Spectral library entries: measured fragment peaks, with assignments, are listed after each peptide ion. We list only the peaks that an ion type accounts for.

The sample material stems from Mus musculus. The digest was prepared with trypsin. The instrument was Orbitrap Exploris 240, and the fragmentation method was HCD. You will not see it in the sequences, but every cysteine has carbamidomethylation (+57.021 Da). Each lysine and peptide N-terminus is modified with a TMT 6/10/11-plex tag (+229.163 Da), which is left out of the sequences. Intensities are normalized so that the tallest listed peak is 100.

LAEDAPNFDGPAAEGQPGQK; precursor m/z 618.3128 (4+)
-----
120.079=25 immonium F
141.100=7 int(AP-CO)
155.079=12 int(GP)
169.095=8 int(AP)
186.084=9 int(GQ)
201.084=8 int(AE)
212.100=16 int(PN)
226.115=5 int(QP)
230.166=20 intact tag
283.136=6 int(APN)
329.703=28 y4^2+
343.249=9 b1
376.270=32 y1
414.285=6 b2
474.190=10 int(PNFD)
487.299=5 y2-NH3
504.326=19 y2
531.211=5 int(PNFDG)
543.325=11 b3
544.322=7 y3-NH3
561.347=49 y3
658.351=100 b4
658.398=91 y4
729.383=75 b5
826.445=5 b6
843.475=5 y6
940.478=21 b7
1202.565=8 b9
1259.588=13 b10
-----
Confidence in the match: 0.99

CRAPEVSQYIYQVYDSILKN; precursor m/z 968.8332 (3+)
-----
136.074=72 immonium Y
230.167=72 intact tag
292.125=17 int(QY)
490.311=23 y2
515.265=12 b7^2+
570.287=18 b8-H2O^2+
579.291=84 b8^2+
603.395=25 y3
660.822=100 b9^2+
717.362=69 b10^2+
786.479=23 y5-NH3
798.893=30 b11^2+
803.505=31 y5
843.422=12 b5
862.921=23 b12^2+
901.504=13 y6-NH3
918.531=36 y6
1064.564=11 y7-NH3
1081.591=31 y7
1157.574=21 b8
1180.660=14 y8
1292.634=16 a9
1320.635=21 b9
-----
Confidence in the match: 0.99